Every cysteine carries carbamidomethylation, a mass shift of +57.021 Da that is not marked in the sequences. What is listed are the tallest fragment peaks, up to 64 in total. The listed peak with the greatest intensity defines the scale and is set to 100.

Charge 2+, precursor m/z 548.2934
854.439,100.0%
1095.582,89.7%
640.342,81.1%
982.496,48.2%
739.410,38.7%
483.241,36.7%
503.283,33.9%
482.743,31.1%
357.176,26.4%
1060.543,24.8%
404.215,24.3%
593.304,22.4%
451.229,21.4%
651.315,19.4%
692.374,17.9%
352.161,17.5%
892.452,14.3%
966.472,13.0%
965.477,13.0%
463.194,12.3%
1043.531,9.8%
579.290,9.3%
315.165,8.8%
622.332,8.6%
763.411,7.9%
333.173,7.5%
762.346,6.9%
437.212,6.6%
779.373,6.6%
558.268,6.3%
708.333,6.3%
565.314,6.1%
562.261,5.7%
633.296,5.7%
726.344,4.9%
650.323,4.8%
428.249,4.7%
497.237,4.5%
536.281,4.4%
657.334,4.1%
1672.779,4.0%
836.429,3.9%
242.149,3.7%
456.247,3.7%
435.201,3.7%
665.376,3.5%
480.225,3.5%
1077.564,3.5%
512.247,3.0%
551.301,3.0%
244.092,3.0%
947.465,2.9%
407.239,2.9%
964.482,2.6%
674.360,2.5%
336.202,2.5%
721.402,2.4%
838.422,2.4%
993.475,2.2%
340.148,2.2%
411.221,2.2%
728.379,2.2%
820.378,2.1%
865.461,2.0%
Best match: LQDVHVAEGK
How sure: very high
Mods: none | Precursor error: +0.2 ppm | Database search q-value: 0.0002 | Precursor neutral mass: 1094.572 Da
Labelled peaks:
242.149 b2
244.092 internal QD
315.165 y3-H2O
333.173 y3
336.202 internal VHV
340.148 b3-NH3
352.161 internal DVH
357.176 b3
404.215 y4
407.239 internal VHVA
428.249 a4
437.212 internal HVAE
451.229 internal DVHV
456.247 b4
482.743 y9-H2O 2+
483.241 y9-NH3 2+
503.283 y5
565.314 a5
593.304 b5
622.332 y6-H2O
640.342 y6
674.360 b6-H2O
692.374 b6
721.402 y7-H2O
739.410 y7
763.411 b7
836.429 y8-H2O
854.439 y8
892.452 b8
964.482 y9-H2O
965.477 y9-NH3
982.496 y9
1095.582 p

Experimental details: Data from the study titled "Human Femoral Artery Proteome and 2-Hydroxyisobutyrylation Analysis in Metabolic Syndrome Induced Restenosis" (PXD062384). This one is from Homo sapiens. The proteins were cleaved with trypsin. Measurements were performed with timsTOF Pro as the instrument. Peaks come from MaxQuant's processed lists, in which most multiply charged fragments are given as 1+.